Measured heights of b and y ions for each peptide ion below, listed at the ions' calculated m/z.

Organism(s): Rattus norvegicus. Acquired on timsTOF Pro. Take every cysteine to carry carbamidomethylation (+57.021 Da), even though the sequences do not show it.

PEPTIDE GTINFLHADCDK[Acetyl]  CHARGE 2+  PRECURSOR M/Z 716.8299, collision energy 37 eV
	304.150   43% [y2]
	464.181   66% [y3]
	533.272   41% [b5]
	579.208   53% [y4]
	646.356   64% [b6]
	650.245   58% [y5]
	783.415   78% [b7]
	787.304   18% [y6]
	854.452   68% [b8]
	900.388   100% [y7]
	969.479   77% [b9]
	1047.456   56% [y8]
	1129.510   24% [b10]
	1161.499   60% [y9]
	1244.536   50% [b11]
	1274.583   25% [y10]

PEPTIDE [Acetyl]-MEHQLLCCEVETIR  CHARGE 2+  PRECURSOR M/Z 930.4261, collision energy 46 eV
	440.160   100% [b3]
	518.293   46% [y4]
	568.218   53% [b4]
	681.302   69% [b5]
	794.387   40% [b6]
	906.435   37% [y7]
	1066.466   45% [y8]
	1179.550   40% [y9]

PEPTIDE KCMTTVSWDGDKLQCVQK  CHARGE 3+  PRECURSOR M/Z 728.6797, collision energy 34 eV
	275.171   66% [y2]
	538.282   59% [y9^2+]
	662.329   67% [y5]
	688.835   50% [y11^2+]
	721.337   60% [b6]
	761.855   92% [b13^2+]
	808.369   41% [b7]
	903.508   30% [y7]
	948.453   52% [y16^2+]
	1028.469   100% [y17^2+]
	1075.556   61% [y9]
	1109.475   40% [b9]
	1190.583   67% [y10]
	1281.524   12% [b11]

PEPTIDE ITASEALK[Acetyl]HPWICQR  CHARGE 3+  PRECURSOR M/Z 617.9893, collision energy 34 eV
	373.208   30% [b4]
	381.689   52% [y5^2+]
	430.216   46% [y6^2+]
	463.208   43% [y3]
	498.745   38% [y7^2+]
	576.292   22% [y4]
	583.798   46% [y8^2+]
	640.340   5% [y9^2+]
	675.859   31% [y10^2+]
	695.380   58% [b12^2+]
	740.380   31% [y11^2+]
	762.372   24% [y5]
	783.896   48% [y12^2+]
	819.414   100% [y13^2+]
	859.424   45% [y6]
	869.938   86% [y14^2+]
	996.483   52% [y7]
	1166.589   24% [y8]
	1279.673   11% [y9]

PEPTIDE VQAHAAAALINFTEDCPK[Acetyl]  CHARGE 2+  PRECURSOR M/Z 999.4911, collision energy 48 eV
	189.123   53% [y1]
	286.176   100% [y2]
	446.207   55% [y3]
	507.267   33% [b5]
	561.234   21% [y4]
	578.305   44% [b6]
	649.342   25% [b7]
	690.276   25% [y5]
	720.379   48% [b8]
	791.324   45% [y6]
	833.463   48% [b9]
	938.392   27% [y7]
	946.547   43% [b10]
	1052.435   17% [y8]
	1060.590   10% [b11]
	1165.519   16% [y9]
	1207.658   25% [b12]
	1308.706   24% [b13]